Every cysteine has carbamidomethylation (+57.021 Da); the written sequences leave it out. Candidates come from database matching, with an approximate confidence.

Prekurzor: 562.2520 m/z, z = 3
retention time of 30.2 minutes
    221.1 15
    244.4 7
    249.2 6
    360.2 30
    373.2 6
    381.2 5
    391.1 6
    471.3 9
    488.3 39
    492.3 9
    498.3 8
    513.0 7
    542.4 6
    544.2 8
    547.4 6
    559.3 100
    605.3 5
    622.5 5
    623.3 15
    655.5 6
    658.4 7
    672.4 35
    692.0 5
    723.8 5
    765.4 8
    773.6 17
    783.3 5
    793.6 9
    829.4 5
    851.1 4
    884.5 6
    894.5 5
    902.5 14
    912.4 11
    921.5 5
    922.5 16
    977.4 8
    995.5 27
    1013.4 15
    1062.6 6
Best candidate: TFDQMCETIAQGGAR
Assignment confidence: high, 99%
Chemical formula: C68H109N21O25S2 | Error: -0.2 ppm | Explained intensity: 77% | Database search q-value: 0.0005 | Neutral mass: 1683.734 Da | Residues the ladder does not order: T1-F2, D3-Q4, G13-R15
Fragment assignments: 221.1 -> a2; 249.2 -> b2; 360.2 -> y4; 471.3 -> y5-17; 488.3 -> y5; 492.3 -> b4; 498.3 -> b8-18^2; 559.3 -> y6; 605.3 -> b5-18; 623.3 -> b5; 672.4 -> y7; 692.0 -> b12^2; 765.4 -> b6-18; 773.6 -> y8; 783.3 -> b6; 884.5 -> y9-18; 894.5 -> b7-18; 902.5 -> y9; 912.4 -> b7; 995.5 -> b8-18; 1013.4 -> b8; 1062.6 -> y10

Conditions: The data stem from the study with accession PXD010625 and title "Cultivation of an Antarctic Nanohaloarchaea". Conditions of this sample: run type: fraction series; organism: Candidatus Nanohaloarchaeum antarcticus with Halorubrum lacusprofundi (enrichment co-culture); material: cells (whole cell protein extract); extract: SDS-PAGE gel slice, in-gel trypsin digest; fraction: gel slice 175-315 kDa. The peptides result from digestion with trypsin. Recorded on Orbitrap Fusion Lumos. Fragment tolerance: 0.5 m/z.